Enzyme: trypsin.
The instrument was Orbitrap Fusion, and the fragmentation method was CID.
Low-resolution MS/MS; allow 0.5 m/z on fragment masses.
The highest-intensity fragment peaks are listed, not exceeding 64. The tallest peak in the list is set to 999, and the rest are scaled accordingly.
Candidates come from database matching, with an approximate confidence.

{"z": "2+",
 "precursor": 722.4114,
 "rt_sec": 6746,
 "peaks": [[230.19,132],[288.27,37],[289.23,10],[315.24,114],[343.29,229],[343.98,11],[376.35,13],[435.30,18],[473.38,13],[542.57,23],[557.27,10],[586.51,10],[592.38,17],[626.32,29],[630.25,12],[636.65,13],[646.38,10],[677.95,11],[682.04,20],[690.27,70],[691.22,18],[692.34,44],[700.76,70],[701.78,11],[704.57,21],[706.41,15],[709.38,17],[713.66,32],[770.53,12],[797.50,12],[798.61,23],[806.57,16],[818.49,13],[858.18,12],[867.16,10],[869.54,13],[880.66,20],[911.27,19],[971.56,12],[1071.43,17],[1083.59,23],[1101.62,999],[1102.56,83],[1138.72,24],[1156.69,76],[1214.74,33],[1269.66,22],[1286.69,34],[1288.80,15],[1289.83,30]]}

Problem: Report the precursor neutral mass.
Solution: Multiplying (m/z − 1.00728) by 2 gives a neutral mass of 1442.808 Da.

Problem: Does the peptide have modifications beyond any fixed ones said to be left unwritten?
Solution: Yes. What should be reported: a TMT 6/10/11-plex tag on the N-terminus.

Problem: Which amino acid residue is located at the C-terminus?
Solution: R, arginine.

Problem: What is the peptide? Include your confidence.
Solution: [TMT6plex]-IPWTAAASELR [high]

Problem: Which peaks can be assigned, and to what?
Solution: 288.27 = y2; 315.24 = a1; 343.29 = b1; 626.32 = b3; 713.66 = precursor-H2O++; 798.61 = b5; 869.54 = b6; 1083.59 = y10-H2O; 1101.62 = y10; 1102.56 = y10 isotope; 1138.72 = b9-H2O; 1156.69 = b9; 1269.66 = b10

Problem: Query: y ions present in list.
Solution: y2 and y10.

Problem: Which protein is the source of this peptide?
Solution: SRA stem-loop-interacting RNA-binding protein, mitochondrial (Slirp, Q9D8T7), residues 26 to 36.

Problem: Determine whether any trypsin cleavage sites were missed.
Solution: None were missed.

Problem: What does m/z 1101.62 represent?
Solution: The ion at m/z 1101.62 is y10, corresponding to the last 10 residues (PWTAAASELR), charge 1+.